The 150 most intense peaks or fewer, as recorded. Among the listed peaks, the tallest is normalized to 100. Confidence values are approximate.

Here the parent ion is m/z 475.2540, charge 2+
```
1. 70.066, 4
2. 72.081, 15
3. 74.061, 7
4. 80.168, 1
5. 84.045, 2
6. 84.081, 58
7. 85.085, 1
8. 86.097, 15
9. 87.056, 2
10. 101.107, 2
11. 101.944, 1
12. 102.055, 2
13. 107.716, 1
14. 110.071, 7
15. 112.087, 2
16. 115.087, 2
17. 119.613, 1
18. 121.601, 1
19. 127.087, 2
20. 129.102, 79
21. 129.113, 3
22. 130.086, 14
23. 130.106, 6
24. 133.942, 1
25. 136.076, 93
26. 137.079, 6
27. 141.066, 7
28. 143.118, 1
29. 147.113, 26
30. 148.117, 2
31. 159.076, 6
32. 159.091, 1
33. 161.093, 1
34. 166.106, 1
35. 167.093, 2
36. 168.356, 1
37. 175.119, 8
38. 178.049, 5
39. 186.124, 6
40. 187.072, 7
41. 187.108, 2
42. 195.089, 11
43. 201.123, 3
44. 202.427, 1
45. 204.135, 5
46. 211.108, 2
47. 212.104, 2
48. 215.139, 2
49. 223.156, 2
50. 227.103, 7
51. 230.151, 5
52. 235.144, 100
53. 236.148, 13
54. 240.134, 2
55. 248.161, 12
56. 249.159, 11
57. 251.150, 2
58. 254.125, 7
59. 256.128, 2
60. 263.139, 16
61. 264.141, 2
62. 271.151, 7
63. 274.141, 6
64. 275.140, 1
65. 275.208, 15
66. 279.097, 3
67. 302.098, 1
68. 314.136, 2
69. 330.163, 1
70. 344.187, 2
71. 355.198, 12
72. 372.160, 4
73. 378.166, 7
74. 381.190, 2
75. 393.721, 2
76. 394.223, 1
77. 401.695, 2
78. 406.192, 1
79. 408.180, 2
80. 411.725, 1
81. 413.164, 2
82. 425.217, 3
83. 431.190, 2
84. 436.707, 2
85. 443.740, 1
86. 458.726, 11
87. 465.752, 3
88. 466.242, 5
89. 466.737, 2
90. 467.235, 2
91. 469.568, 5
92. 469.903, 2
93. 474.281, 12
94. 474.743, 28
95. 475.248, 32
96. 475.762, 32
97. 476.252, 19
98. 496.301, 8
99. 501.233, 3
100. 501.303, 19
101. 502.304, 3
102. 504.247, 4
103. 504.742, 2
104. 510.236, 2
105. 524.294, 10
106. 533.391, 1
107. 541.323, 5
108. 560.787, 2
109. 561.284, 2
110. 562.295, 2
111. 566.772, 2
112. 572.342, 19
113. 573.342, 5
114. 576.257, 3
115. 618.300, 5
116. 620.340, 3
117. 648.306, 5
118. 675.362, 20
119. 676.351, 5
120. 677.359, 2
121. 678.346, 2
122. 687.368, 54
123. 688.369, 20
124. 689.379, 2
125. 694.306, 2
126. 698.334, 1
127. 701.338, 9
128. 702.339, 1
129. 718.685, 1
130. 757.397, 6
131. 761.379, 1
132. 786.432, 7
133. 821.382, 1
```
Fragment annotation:
  147.113 y1
  275.208 y2
  501.303 y4
  572.342 y5
  687.368 y6
  344.187 y6²⁺
  786.432 y7
  393.721 y7²⁺
  263.139 b2
  378.166 b3
  129.102 y1-H2O
  130.086 y1-NH3
  431.190 b4-H2O
  235.144 a2
  466.737 p-NH3²⁺
  159.076 DA-CO internal
  187.072 DA internal
  227.103 PE internal
  355.198 PEK internal
  413.164 DAPE internal
  70.066 immonium P
  72.081 immonium V
  84.045 immonium E-H2O
  84.081 immonium K-NH3
  101.107 immonium K
  102.055 immonium E
  136.076 immonium Y
  85.085 immonium K-NH3 isotope
  130.106 y1-H2O isotope
  137.079 immonium Y isotope
  148.117 y1 isotope
  236.148 a2 isotope
  264.141 b2 isotope
  394.223 y7²⁺ isotope
  467.235 p-NH3²⁺ isotope
  502.304 y4 isotope
  573.342 y5 isotope
  688.369 y6 isotope
  689.379 y6 2nd isotope
Peptide candidates:
#1 YVDAPEKK	secure
Modifications: none
Error: +1.9 ppm
Explained intensity: 59%
Cleavages seen: 6 of 7
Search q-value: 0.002
Residues the ladder does not order: P5-E6

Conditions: Cleavage enzyme: trypsin.